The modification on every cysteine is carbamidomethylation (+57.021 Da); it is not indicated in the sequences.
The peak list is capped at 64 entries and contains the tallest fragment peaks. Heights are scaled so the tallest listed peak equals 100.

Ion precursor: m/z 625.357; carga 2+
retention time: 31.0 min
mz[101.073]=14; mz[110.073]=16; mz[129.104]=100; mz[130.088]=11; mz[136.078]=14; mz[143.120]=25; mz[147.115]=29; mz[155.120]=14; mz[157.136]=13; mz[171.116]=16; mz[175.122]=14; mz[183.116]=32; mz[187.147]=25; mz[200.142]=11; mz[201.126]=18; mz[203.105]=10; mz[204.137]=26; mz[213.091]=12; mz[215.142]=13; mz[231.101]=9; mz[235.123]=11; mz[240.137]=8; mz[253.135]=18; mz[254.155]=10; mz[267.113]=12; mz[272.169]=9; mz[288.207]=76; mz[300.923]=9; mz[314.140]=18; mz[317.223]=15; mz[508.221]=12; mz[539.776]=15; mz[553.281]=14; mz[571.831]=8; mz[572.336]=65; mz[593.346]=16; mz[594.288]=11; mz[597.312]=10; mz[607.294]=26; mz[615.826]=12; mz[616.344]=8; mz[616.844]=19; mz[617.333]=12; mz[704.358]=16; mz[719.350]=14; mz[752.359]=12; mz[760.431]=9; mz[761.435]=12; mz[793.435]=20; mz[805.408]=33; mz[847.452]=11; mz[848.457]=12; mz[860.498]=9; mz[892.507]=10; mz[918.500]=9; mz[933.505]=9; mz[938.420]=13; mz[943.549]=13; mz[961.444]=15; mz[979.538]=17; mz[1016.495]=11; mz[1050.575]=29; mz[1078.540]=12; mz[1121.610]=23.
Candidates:
  KAASVANYQLGK, probability 99%
Modifications: none
Monoisotopic mass: 1248.6826 Da
Cleavages seen: 8 of 11
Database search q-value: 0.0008
Protein match: Fumarate hydratase class II (fumC, A0A2X0QJE4)
Taxon: Brochothrix thermosphacta
Precursor neutral mass: 1248.699 Da
Peak identities: y1+ 147.12 | y2+ 204.14 | y3+ 317.22 | y7+ 793.44 | y8+ 892.51 | y9+ 979.54 | y10+ 1050.58 | y11+ 1121.61 | b2+ 200.14 | y1-H2O+ 129.10 | y1-NH3+ 130.09 | b2-NH3+ 183.12 | b3-NH3+ 254.16 | p-NH3++ 616.84 | immonium Q 101.07 | immonium Y 136.08

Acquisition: Sample details: material: bacterial cells; medium: meat simulation medium; time: exponential growth phase. The peptides result from digestion with trypsin. MS/MS on Q Exactive HF-X, fragmentation by HCD.